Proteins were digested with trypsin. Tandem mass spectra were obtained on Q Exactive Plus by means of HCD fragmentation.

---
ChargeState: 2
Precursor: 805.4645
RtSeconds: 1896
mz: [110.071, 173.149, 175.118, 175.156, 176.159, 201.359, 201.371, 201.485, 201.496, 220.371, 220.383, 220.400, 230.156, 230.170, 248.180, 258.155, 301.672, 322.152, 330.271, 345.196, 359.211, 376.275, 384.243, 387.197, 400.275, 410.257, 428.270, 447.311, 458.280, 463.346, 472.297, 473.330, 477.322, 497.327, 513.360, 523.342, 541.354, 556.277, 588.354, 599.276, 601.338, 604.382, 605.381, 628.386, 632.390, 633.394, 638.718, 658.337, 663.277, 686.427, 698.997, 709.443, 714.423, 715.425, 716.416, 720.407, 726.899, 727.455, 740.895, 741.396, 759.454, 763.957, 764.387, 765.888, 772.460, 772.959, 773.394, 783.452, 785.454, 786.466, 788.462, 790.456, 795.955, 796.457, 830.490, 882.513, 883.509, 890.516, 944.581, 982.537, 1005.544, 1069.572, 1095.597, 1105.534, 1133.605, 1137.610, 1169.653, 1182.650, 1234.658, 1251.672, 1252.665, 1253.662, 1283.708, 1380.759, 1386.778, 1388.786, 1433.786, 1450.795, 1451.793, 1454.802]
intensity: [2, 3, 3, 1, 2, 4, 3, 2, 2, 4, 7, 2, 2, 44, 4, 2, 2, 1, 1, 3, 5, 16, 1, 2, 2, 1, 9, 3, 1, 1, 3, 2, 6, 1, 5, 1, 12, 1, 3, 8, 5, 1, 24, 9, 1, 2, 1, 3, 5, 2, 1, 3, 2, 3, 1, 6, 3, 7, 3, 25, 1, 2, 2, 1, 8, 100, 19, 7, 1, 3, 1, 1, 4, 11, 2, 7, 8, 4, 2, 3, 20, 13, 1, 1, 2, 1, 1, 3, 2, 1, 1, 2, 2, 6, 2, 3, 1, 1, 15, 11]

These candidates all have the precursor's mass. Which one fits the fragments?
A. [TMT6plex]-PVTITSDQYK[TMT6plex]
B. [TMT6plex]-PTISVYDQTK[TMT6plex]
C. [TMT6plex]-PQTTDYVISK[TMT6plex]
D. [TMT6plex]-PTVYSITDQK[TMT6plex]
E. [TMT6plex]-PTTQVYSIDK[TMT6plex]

Answer: B
Match counts for b and y ions: 3 for A, 16 for B, 3 for C, 7 for D and 6 for E.

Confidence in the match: high, 99%
Labelled peaks: 376.275 (y(1)), 477.322 (y(2)), 605.381 (y(3)), 720.407 (y(4)), 982.537 (y(6)), 1069.572 (y(7)), 1182.650 (y(8)), 1283.708 (y(9)), 428.270 (b(2)), 541.354 (b(3)), 628.386 (b(4)), 727.455 (b(5)), 890.516 (b(6)), 1005.544 (b(7)), 1133.605 (b(8)), 1234.658 (b(9)), 588.354 (y(3)-NH3), 410.257 (b(2)-H2O), 523.342 (b(3)-H2O), 709.443 (b(5)-H2O), 400.275 (a(2)), 513.360 (a(3)), 796.457 (p-H2O²⁺), 230.170 (whole tag)